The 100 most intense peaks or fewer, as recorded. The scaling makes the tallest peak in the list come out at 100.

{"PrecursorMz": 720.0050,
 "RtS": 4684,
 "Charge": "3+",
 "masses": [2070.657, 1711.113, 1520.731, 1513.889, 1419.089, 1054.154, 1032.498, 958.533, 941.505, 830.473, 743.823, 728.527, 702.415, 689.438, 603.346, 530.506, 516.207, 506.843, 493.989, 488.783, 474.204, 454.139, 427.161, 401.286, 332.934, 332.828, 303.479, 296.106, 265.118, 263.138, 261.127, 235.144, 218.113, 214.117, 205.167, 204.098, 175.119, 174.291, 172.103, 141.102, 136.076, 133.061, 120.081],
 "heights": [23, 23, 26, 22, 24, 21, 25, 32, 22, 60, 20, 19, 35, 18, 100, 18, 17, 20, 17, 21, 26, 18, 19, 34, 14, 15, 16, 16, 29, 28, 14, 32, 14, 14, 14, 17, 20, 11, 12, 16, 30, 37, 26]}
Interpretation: EYTSADDLM[Oxidation]SAQQVSDLLR
Match probability: 90%
Competing matches: none
Modified residues: oxidation on M9 | Calculated mass: 2156.9896 Da | Bonds covered: 6 of 18 | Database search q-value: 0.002 | Protein match: Polysaccharide biosynthesis protein (THSYN_28810, A0A2K8UG56) | Location: 320-338 | Precursor neutral mass: 2156.993 Da | Residues the ladder does not order: E1-A11, S15-D16
What each peak is:
* 175.119 = y(1) +R
* 401.286 = y(3) +LL
* 603.346 = y(5) +SD
* 702.415 = y(6) +V
* 830.473 = y(7) +Q
* 958.533 = y(8) +Q
* 941.505 = y(8)-NH3
* 265.118 = a(2)
* 136.076 = Imm-Y

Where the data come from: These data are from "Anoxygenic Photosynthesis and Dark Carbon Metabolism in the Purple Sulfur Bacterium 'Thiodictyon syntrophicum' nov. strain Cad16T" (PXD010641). Sample origin: Candidatus Thiodictyon syntrophicum str. Cad16. Recorded for this sample: strain: Cad16T; genome: GCA_002813775.1; material: cells from in situ dialysis bag culture; medium: autotrophic Pfennig's medium II; setting: Lake Cadagno chemocline, in situ. Protease for the digest: trypsin. The instrument in this experiment was Q Exactive; ions were fragmented by HCD.